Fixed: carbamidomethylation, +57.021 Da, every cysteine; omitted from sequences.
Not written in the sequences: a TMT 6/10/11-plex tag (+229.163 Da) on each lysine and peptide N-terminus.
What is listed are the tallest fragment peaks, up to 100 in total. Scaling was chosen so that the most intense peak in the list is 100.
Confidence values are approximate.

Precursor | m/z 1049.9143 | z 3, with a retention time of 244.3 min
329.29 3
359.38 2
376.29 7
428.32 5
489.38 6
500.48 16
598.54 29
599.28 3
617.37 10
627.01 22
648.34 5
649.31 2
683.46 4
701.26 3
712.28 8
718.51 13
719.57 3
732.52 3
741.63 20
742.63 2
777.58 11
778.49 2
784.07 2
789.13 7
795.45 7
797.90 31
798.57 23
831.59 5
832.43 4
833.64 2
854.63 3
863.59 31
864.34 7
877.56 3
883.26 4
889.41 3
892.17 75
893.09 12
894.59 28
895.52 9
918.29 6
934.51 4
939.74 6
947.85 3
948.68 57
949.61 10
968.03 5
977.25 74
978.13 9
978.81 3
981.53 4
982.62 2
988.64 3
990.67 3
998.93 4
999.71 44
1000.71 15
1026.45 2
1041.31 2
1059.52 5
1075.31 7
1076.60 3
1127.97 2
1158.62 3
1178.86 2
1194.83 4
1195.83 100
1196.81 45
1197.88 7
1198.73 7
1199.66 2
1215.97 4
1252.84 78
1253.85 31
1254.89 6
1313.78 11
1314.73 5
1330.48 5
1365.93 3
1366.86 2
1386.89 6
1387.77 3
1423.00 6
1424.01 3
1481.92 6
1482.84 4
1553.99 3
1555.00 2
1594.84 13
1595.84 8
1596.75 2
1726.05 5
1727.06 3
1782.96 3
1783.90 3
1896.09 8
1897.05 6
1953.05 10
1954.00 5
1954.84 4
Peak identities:
1195.83: y10
1252.84: y11
892.17: b15++
977.25: b17++
948.68: b16++
1196.81: y10 M+1
999.71: y8
1253.85: y11 M+1
797.90: b13++
863.59: b14++
598.54: y10++
894.59: b6
627.01: y11++
741.63: b12++
500.48: y8++
1000.71: y8 M+1
1594.84: b13
718.51: y5
1313.78: b10
777.58: y14++ or b5-H2O
1953.05: b17
617.37: y4
895.52: b6 M+1
712.28: y13++
1896.09: b16
1595.84: b13 M+1
1198.73: b9
795.45: b5
376.29: y1
1423.00: y13
1897.05: b16 M+1
918.29: y17++
1481.92: b12
489.38: y2
1386.89: b26++
968.03: b17-H2O++
831.59: y6
1314.73: b10 M+1
1954.00: b17 M+1
428.32: b2
1726.05: b14
981.53: b7
1482.84: b12 M+1
683.46: y12++
329.29: b1
1553.99: y14
719.57: y5 M+1
1727.06: b14 M+1
1424.01: y13 M+1
1783.90: b15 M+1
1365.93: y12
1782.96: b15
1199.66: b9 M+1
1555.00: y14 M+1
1178.86: y10-NH3
1366.86: y12 M+1
Best hit: VVGYFVSGCDPAIMGIGPVPAITGALK (confidence 99%)
Modifications: only the fixed ones; Chemical formula: C139[13C]8H237N31[15N]2O38S2; Calculated mass: 3146.7278 Da; Precursor error: -2.1 ppm; Matched intensity: 82%; From protein: 3-ketoacyl-CoA thiolase, mitochondrial (Acaa2, P13437); Position in protein: 279-305; Organism: Rattus norvegicus; Order not shown by the fragments: G3-F5, G8-C9, P11-A12, P18-V19, P20-A21, G24-A25

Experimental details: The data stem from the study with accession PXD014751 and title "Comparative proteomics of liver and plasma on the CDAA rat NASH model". Sample origin: Rattus norvegicus. Cleaved with trypsin. Instrument = Orbitrap Fusion Lumos; fragmentation = CID. Fragment tolerance: 0.5 m/z.